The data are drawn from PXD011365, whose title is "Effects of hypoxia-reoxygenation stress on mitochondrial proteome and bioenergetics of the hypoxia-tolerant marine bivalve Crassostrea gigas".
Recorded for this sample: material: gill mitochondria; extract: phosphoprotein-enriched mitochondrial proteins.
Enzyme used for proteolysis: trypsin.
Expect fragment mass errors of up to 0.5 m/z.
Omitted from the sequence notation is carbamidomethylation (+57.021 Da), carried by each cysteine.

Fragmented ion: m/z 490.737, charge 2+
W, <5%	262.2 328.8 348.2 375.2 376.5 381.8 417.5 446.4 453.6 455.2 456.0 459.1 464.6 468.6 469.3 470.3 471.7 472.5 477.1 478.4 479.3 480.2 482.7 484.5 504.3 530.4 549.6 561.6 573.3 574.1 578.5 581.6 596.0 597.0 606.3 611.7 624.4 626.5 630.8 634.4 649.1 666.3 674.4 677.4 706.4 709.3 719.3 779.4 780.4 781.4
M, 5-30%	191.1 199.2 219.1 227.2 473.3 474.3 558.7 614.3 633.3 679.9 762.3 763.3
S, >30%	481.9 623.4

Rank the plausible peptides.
{"AFEEELSR": "very strong, 99%"}

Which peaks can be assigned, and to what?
{"481.9": "parent-H2O++", "762.3": "y6", "633.3": "y5", "763.3": "y6 isotope", "219.1": "b2", "191.1": "a2", "262.2": "y2", "504.3": "y4", "375.2": "y3", "634.4": "y5 isotope", "719.3": "b6", "606.3": "b5", "348.2": "b3"}

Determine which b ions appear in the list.
b2, b3, b5 and b6.

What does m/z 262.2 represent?
Assignment for m/z 262.2: y2, i.e. the last 2 residues (SR), charge 1+.

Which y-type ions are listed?
y2, y3, y4, y5 and y6.